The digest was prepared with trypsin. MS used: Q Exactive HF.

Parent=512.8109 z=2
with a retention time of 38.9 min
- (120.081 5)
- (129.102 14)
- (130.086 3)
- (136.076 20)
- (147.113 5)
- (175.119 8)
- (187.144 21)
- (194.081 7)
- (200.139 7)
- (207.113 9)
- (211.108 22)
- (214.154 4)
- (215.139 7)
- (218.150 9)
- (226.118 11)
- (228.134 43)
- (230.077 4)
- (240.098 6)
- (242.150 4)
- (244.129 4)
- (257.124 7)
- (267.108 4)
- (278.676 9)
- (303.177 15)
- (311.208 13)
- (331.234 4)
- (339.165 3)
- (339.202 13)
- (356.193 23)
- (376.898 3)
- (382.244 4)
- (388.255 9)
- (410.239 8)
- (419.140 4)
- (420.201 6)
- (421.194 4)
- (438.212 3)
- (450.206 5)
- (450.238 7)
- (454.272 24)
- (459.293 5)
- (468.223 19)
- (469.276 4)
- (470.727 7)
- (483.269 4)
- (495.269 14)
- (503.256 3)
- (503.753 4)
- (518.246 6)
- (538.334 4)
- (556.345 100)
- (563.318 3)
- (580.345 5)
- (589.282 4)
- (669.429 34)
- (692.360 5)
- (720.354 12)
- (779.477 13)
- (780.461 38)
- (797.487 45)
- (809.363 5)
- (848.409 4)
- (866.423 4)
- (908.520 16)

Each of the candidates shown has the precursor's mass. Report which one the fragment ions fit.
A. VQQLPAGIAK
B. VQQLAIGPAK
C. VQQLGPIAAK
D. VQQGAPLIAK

VQQLPAGIAK (A).

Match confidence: confident
Matched peaks:
129.102,y1-H2O
130.086,y1-NH3
147.113,y1
200.139,a2
211.108,b2-NH3
214.154,int(QL-CO)
218.150,y2
226.118,int(PAG)
228.134,b2
242.150,int(QL)
257.124,int(QQ)
278.676,y6++
331.234,y3
339.165,b3-NH3
339.202,int(QLP)
356.193,b3
388.255,y4
410.239,int(QLPA)
459.293,y5
469.276,b4
556.345,y6
669.429,y7
780.461,y8-NH3
797.487,y8
908.520,y9-NH3